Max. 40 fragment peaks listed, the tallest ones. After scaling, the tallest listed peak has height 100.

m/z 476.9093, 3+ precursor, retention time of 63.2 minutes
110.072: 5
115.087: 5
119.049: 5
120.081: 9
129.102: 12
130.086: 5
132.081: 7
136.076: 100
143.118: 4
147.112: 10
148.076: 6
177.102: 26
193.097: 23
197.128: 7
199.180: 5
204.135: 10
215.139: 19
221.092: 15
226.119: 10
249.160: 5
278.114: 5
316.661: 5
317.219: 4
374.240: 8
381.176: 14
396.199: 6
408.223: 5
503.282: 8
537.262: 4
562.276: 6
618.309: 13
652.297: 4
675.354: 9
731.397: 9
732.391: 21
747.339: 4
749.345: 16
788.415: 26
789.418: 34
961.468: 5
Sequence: ELPQTLDSHFNK
How sure: 0.90
Other contenders: -
Theoretical neutral mass: 1427.7045 Da
Explained intensity: 17%
Backbone bonds with an ion: 6 of 11
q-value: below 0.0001
Precursor neutral mass: 1427.706 Da
Matched peaks:
147.112: y1
408.223: y3
316.661: y5++
747.339: y6
961.468: y8
396.199: y10+++
129.102: y1-H2O
130.086: y1-NH3
215.139: a2
110.072: immonium H
120.081: immonium F

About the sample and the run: The enzyme used for digestion was trypsin. The spectra were recorded with HCD fragmentation.